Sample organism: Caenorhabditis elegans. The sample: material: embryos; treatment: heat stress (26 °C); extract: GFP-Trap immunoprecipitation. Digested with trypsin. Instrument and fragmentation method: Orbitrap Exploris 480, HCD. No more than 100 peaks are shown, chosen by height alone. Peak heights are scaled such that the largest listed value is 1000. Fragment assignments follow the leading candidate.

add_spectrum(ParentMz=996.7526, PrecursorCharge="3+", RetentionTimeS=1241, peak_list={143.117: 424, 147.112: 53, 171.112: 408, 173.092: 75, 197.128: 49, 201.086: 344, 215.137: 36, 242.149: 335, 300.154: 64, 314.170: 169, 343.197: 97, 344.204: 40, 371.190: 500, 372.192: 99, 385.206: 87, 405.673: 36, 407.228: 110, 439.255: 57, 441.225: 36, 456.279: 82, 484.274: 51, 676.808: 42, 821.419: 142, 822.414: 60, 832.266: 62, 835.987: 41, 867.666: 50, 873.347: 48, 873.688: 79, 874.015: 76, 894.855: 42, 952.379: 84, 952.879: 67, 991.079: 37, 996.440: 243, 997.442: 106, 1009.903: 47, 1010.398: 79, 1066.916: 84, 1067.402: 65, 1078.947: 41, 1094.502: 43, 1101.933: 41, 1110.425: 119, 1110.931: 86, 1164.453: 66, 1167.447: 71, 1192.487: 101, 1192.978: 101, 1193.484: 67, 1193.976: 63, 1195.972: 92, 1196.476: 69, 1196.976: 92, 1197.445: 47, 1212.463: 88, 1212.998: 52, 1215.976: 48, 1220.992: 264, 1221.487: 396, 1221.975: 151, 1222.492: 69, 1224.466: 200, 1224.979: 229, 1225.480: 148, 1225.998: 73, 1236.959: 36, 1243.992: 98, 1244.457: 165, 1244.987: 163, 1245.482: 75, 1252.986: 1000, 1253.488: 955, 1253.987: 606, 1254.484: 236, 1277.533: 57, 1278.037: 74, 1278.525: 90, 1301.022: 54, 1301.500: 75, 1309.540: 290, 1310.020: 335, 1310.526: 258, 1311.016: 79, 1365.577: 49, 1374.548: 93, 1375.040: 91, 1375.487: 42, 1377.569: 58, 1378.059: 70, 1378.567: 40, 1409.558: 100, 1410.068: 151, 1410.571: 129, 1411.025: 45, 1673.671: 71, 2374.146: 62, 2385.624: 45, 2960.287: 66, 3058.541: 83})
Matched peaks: 147.112 (y1), 407.228 (y3), 821.419 (y6), 1094.502 (y9), 676.808 (y12++), 1673.671 (y15), 894.855 (y16++), 952.379 (y17++), 1009.903 (y18++), 1066.916 (y19++), 1110.425 (y20++), 1167.447 (y21++), 1195.972 (y22++), 1224.466 (y23++), 1252.986 (y24++), 1309.540 (y25++), 1409.558 (y27++), 171.112 (b2), 242.149 (b3), 371.190 (b4), 484.274 (b5), 1101.933 (y20-NH3++), 1215.976 (y23-NH3++), 1243.992 (y24-H2O++), 1244.457 (y24-NH3++), 1277.533 (y25-CH4SO++), 1301.022 (y25-NH3++), 1377.569 (y27-CH4SO++), 143.117 (a2), 343.197 (a4), 456.279 (a5), 991.079 (precursor-NH3+++), 173.092 (internal AE-CO), 201.086 (internal AE), 300.154 (internal VAE), 314.170 (internal AEL), 344.204 (a4 isotope), 372.192 (b4 isotope), 952.879 (y17++ isotope), 1010.398 (y18++ isotope), 1110.931 (y20++ isotope), 1196.476 (y22++ isotope), 1196.976 (y22++ 2nd isotope), 1253.488 (y24++ isotope), 1253.987 (y24++ 2nd isotope), 1254.484 (y24++ 3rd isotope), 1278.037 (y25-CH4SO++ isotope), 1410.068 (y27++ isotope), 1410.571 (y27++ 2nd isotope)
Assignment: AVAELGGGNSNDDDSM(+15.99)SGSNSADEREPYK (almost certain, 99%)
Modifications: oxidation on M16
Chemical formula: C117H182N36O54S
Monoisotopic mass: 2987.2323 Da
Precursor mass error: +1.2 ppm
Explained intensity: 63%
Protein: Ubiquitin carboxyl-terminal hydrolase (usp-4, V6CJY2)
Position in protein: 681-709
Organism: Caenorhabditis elegans
Neutral mass: 2987.236 Da